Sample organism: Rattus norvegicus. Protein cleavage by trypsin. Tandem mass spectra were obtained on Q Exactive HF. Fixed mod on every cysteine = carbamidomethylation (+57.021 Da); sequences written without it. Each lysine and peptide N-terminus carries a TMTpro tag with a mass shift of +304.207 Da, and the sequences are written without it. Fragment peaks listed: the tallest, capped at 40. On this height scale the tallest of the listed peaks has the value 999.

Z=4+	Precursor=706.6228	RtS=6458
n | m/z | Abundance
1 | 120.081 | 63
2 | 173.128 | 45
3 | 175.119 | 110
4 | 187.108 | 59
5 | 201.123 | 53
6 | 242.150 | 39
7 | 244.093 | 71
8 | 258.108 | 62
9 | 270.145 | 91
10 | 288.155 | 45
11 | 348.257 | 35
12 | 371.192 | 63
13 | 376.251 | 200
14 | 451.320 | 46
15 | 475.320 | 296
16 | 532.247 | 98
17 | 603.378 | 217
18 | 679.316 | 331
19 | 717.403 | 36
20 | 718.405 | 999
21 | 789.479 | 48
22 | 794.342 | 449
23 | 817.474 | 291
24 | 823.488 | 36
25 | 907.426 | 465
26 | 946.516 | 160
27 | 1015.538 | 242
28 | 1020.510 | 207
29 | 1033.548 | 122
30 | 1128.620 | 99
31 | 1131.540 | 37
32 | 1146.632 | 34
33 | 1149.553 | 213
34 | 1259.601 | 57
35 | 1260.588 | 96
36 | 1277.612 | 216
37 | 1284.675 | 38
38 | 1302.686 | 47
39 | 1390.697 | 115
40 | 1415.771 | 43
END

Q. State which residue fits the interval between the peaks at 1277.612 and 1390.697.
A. Gap of 113.085 observed, consistent with residue mass 113.084 for leucine or isoleucine (L/I).

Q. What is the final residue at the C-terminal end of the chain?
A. R (arginine).

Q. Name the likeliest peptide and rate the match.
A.
#1 AVQDVESLSSLIQEILDFNQDR - confident

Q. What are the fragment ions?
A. 718.405 (b4) | 907.426 (y7) | 794.342 (y6) | 679.316 (y5) | 475.320 (b2) | 817.474 (b5) | 1015.538 (b7-H2O) | 603.378 (b3) | 1277.612 (y10) | 1149.553 (y9) | 1020.510 (y8) | 376.251 (b1) | 946.516 (b6) | 1033.548 (b7) | 1390.697 (y11) | 175.119 (y1) | 1128.620 (b8-H2O) | 532.247 (y4) | 1260.588 (y10-NH3) | 270.145 (SLS-H2O internal) | 244.093 (QD internal) | 371.192 (IQE internal) | 120.081 (imm F) | 258.108 (QE internal) | 1259.601 (y10-H2O) | 201.123 (SL internal) | 789.479 (a5) | 1302.686 (b10-H2O) | 288.155 (SLS internal) | 173.128 (SL-CO internal) | 1415.771 (b11-H2O) | 242.150 (IQ internal) | 1131.540 (y9-H2O) | 348.257 (a1) | 1146.632 (b8)